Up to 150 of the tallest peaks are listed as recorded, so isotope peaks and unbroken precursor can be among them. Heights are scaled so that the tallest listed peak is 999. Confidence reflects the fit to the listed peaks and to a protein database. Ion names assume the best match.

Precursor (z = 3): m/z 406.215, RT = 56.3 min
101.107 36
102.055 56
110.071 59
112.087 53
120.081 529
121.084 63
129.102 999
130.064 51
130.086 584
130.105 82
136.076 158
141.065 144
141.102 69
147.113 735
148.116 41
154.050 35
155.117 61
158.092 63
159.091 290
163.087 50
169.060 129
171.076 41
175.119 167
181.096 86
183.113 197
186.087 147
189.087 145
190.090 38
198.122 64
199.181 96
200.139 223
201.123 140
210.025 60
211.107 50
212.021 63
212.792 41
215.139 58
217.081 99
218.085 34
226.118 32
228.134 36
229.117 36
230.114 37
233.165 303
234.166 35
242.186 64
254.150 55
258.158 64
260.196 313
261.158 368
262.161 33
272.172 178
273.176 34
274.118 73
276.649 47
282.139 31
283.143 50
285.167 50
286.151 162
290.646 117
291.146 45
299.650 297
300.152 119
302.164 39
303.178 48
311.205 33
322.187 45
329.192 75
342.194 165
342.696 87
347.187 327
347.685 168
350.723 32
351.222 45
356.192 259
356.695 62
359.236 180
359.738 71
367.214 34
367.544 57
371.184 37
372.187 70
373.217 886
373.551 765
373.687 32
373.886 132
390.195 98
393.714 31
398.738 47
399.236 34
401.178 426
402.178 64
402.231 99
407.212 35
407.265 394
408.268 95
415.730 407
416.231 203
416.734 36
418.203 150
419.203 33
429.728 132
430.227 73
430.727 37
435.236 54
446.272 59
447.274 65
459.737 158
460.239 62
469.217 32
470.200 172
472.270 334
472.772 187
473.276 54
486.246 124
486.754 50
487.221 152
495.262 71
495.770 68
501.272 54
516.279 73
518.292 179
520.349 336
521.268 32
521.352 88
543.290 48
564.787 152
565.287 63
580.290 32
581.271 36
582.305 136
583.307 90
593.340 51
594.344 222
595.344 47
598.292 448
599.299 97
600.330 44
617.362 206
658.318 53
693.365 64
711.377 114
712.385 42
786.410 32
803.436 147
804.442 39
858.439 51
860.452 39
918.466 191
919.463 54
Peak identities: y1 +K 147.113, y2 +N 261.158, y3 +E 390.195, y4 +K 518.292, y5 +V 617.362, y6 +W 803.436, y7 +D 918.466, y7++ 459.737, y8++ +I 516.279, b2 +AN 186.087, y1-H2O 129.102, y1-NH3 130.086, y3-H2O 372.187, y4-NH3 501.272, y5-NH3 600.330, y6-NH3 786.410, y6-NH3++ 393.714, y9-NH3++ 564.787, b2-NH3 169.060, a2 158.092, internal WVKE 543.290, imm K 101.107, imm E 102.055, imm W 159.091, y1-H2O M+1 130.105, y1 M+1 148.116, y2 M+1 262.161, y7++ M+1 460.239, y9-NH3++ M+1 565.287, y6 M+1 804.442, y7 M+1 919.463
Top hit: ANIDWVKENK [0.99]
Modified residues: none; Share of listed intensity explained: 27%

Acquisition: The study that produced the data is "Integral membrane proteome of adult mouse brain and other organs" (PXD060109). The sample analysed here came from Mus musculus. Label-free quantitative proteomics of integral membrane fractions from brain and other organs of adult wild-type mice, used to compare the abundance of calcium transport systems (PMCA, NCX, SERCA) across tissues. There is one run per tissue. Conditions of this sample: genotype: wild type; material: intestine; extract: integral membrane fraction (carbonate-extracted); time: adult. The digestion used trypsin.